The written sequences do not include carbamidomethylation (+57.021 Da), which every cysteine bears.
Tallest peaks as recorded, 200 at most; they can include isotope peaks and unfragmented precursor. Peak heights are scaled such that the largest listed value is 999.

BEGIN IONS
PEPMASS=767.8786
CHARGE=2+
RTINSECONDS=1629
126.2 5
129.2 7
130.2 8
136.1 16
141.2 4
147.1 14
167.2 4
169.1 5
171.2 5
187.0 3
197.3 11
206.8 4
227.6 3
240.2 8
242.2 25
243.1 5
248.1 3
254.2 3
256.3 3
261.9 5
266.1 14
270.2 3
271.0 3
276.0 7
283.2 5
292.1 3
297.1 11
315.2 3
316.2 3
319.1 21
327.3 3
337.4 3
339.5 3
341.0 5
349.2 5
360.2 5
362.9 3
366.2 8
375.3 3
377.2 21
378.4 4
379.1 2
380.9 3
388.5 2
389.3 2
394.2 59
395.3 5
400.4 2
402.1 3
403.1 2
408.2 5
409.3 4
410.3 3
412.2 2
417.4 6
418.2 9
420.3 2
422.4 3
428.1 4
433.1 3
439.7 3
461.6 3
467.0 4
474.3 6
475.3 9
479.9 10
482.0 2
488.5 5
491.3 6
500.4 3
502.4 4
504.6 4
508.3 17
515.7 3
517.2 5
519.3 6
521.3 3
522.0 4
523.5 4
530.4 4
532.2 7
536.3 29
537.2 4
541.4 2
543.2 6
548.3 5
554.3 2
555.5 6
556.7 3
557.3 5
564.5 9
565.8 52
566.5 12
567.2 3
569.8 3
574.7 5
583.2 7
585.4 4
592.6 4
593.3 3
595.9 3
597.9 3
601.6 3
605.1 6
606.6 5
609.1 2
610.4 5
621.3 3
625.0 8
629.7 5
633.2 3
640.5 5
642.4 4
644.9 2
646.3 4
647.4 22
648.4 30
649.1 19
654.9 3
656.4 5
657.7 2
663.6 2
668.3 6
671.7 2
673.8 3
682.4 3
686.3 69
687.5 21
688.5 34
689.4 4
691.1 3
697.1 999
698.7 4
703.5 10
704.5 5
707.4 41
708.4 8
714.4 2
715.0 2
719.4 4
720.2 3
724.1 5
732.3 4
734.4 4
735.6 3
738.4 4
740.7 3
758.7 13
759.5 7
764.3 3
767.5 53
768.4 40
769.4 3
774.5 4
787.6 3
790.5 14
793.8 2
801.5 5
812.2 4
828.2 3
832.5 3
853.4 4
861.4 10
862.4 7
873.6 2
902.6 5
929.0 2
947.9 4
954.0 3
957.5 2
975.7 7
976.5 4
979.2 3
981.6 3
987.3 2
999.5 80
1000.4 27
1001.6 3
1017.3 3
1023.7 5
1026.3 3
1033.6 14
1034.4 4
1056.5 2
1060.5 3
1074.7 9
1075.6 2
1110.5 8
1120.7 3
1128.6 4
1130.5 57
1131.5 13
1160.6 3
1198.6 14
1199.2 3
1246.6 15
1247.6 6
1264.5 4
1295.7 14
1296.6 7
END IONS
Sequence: AAPPAQPTDGPGGVGDK - 90%
Theoretical neutral mass: 1533.7423 Da
Measured neutral mass: 1533.743 Da
Termini: one end was not made by the enzyme
Order taken from the database: P4-Q6, P7-D9, G10-K17
Assigned peaks: 697.1 is y15++ | 999.5 is y11 | 686.3 is y8 | 648.4 is y14++ | 536.3 is b6 | 1000.4 is y11 iso1 | 687.5 is y8 iso1 | 537.2 is b6 iso1

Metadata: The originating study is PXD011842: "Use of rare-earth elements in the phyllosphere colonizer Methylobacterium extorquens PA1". The sample comes from Methylorubrum extorquens PA1. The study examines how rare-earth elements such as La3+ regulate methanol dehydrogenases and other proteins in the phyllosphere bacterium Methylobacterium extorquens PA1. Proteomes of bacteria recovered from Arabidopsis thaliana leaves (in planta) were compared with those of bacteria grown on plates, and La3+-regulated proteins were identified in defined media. Experimental condition: strain: PA1; material: bacterial cells; setting: in planta (Arabidopsis thaliana phyllosphere). Protease: trypsin. How were the spectra acquired? On Orbitrap Fusion, using HCD. Expect fragment mass errors of up to 0.5 m/z.